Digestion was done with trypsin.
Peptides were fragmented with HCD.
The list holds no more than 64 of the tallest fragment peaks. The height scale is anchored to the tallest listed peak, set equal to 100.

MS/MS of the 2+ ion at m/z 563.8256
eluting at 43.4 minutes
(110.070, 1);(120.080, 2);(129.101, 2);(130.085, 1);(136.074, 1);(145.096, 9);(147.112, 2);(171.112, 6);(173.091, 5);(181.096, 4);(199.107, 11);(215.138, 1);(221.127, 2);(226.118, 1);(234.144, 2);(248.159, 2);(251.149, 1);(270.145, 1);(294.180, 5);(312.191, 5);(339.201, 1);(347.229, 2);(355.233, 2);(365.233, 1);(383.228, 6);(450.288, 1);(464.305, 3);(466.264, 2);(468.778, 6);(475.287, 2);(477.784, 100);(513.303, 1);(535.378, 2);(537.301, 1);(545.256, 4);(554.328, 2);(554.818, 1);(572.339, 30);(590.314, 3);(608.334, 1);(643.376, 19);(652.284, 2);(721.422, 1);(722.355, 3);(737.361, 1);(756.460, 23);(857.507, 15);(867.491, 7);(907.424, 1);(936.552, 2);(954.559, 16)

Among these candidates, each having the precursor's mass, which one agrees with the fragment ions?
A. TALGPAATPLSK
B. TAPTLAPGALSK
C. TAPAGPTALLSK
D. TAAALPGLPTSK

Choose B, TAPTLAPGALSK. b and y ions matched in the spectrum: 7 for A, 13 for B, 10 for C and 6 for D.

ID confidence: 0.99
Explained peaks: 129.101 y1-H2O | 130.085 y1-NH3 | 145.096 a2 | 147.112 y1 | 171.112 int PT-CO | 173.091 b2 | 181.096 int PT-H2O | 199.107 int PT | 215.138 int TL | 226.118 int APG | 234.144 y2 | 270.145 b3 | 294.180 int PTL-H2O | 312.191 int PTL | 339.201 int LAPG | 347.229 y3 | 383.228 int APTL | 466.264 b5-H2O | 468.778 y10-H2O 2+ | 475.287 y5 | 477.784 y10 2+ | 513.303 y11 2+ | 537.301 b6-H2O | 554.328 y6-H2O | 554.818 prec-H2O 2+ | 572.339 y6 | 643.376 y7 | 756.460 y8 | 857.507 y9 | 936.552 y10-H2O | 954.559 y10